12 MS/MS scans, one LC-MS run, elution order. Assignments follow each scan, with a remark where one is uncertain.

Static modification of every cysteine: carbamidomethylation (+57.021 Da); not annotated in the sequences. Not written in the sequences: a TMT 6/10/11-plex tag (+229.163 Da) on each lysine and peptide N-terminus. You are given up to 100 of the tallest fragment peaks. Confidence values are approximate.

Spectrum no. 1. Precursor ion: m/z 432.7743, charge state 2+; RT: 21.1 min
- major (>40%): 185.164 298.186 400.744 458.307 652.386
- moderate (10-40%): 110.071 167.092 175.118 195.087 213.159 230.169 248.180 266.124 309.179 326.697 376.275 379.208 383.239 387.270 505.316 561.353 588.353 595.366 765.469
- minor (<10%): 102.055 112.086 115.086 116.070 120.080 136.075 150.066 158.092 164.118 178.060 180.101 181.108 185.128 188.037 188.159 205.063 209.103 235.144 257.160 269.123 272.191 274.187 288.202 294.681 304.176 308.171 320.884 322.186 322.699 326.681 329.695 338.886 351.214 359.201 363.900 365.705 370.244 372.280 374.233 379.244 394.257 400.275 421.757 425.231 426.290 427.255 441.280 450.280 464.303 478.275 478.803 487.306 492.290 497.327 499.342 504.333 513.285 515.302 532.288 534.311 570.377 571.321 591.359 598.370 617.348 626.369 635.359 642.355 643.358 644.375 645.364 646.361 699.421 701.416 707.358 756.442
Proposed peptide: none found

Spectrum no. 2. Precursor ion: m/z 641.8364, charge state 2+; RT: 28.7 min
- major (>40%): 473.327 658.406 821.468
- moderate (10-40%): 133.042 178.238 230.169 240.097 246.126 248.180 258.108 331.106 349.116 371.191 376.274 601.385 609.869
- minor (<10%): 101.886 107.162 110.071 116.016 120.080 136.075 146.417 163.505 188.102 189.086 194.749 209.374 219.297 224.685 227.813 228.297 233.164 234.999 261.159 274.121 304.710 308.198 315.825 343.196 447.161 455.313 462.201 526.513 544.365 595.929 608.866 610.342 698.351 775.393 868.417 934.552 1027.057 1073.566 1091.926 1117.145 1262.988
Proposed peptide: no confident match

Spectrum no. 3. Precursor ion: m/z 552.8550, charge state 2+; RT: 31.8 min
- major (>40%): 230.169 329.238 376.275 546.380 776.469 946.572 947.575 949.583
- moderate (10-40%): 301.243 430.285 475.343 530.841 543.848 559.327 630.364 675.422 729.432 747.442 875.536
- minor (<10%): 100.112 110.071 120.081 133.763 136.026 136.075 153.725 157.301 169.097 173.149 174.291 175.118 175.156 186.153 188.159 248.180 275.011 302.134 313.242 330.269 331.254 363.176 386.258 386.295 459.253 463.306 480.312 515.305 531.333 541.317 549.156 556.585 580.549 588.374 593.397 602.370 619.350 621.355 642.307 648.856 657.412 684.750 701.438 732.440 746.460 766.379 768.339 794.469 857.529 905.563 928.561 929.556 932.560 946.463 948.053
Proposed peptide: not identified

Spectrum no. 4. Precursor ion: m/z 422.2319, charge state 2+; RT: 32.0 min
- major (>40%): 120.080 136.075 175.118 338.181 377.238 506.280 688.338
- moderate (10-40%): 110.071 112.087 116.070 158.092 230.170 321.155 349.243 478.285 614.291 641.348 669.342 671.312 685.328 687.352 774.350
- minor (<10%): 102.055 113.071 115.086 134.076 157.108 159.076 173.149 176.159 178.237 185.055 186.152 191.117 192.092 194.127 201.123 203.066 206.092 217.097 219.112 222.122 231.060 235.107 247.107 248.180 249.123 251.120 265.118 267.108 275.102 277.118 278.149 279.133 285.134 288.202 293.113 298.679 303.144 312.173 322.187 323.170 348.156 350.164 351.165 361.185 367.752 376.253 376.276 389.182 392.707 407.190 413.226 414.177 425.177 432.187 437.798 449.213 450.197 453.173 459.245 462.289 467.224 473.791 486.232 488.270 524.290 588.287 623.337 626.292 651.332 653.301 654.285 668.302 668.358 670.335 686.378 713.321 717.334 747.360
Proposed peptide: none found

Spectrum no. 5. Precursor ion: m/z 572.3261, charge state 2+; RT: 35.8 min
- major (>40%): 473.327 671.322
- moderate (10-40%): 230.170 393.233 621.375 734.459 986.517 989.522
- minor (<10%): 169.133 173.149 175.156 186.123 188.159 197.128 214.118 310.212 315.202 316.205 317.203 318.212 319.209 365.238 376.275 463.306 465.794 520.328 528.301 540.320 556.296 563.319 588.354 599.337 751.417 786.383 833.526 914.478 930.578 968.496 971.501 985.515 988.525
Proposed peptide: unassigned

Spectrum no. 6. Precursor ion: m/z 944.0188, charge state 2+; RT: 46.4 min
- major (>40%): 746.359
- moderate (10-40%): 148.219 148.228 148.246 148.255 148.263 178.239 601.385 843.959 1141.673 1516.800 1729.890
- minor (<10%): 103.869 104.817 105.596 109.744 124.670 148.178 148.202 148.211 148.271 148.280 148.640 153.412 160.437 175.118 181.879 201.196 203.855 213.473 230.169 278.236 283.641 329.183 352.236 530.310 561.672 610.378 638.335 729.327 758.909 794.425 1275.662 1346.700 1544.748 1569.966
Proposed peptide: no reliable match

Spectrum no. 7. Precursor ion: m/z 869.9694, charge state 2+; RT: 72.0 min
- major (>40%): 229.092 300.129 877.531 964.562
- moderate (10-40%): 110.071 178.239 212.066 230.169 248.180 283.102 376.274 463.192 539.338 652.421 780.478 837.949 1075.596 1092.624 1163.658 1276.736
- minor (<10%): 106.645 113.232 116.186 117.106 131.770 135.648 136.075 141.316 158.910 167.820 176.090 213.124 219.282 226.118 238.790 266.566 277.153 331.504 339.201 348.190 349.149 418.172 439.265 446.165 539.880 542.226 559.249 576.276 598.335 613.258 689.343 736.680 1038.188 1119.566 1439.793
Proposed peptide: no confident match

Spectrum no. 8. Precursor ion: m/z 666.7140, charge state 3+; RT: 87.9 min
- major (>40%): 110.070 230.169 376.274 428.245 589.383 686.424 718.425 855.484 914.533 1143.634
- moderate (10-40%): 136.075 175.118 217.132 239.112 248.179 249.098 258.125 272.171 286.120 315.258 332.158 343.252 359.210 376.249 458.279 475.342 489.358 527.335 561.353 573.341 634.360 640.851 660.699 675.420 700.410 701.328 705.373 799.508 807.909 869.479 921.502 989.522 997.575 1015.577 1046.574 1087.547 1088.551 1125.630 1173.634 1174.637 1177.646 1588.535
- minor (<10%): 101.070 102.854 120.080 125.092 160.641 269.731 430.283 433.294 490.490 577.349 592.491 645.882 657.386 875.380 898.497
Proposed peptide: unassigned

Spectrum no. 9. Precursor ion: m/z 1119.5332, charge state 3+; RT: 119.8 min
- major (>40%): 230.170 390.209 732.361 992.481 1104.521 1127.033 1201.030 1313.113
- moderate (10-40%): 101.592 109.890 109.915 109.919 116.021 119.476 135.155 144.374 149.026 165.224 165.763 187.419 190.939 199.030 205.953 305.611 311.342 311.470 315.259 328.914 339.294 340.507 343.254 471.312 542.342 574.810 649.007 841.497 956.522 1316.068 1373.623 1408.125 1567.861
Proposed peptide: unassigned

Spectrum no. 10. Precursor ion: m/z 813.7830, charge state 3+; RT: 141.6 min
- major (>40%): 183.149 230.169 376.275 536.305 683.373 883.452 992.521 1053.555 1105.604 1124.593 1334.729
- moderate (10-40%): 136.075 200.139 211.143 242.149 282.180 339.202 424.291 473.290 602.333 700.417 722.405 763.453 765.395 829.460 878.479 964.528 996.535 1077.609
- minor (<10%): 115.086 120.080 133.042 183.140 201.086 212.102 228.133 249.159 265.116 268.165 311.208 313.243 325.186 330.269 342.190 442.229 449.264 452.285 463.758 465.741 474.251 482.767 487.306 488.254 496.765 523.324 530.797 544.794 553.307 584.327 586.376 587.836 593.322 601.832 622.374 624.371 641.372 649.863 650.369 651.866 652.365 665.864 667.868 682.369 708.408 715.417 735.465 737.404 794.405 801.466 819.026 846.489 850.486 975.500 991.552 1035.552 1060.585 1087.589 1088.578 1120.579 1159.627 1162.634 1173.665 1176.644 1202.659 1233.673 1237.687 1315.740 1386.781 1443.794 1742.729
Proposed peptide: unknown

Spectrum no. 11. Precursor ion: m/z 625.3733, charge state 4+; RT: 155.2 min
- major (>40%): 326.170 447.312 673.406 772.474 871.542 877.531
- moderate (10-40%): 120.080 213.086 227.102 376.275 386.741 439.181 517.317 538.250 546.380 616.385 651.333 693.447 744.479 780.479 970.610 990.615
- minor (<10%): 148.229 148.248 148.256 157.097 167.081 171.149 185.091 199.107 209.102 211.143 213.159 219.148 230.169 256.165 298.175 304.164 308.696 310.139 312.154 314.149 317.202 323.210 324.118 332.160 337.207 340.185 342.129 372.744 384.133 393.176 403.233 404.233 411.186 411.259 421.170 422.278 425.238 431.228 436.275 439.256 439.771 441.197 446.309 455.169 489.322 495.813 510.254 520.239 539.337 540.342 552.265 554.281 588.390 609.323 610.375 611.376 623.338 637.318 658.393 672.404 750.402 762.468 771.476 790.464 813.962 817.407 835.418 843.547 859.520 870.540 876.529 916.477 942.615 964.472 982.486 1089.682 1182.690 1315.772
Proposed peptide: none found

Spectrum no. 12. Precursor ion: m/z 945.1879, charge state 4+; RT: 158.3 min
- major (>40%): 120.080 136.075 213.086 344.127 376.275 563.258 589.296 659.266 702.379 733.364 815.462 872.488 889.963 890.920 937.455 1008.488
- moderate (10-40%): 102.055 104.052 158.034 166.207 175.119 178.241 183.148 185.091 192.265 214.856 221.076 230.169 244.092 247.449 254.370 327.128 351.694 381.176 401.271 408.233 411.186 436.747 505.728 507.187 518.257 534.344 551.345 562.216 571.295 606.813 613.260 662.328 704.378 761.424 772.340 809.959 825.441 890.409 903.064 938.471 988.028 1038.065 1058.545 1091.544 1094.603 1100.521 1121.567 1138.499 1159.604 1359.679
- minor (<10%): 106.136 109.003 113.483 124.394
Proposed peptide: unknown

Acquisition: The sample analysed here came from Felis catus. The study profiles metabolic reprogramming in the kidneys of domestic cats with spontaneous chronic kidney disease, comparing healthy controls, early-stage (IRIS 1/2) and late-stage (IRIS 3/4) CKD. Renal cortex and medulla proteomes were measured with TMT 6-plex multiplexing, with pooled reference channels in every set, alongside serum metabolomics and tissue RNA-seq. Recorded for this sample: material: kidney cortex. Proteins were subjected to digestion with trypsin. Mass spectrometer: Orbitrap Fusion Lumos.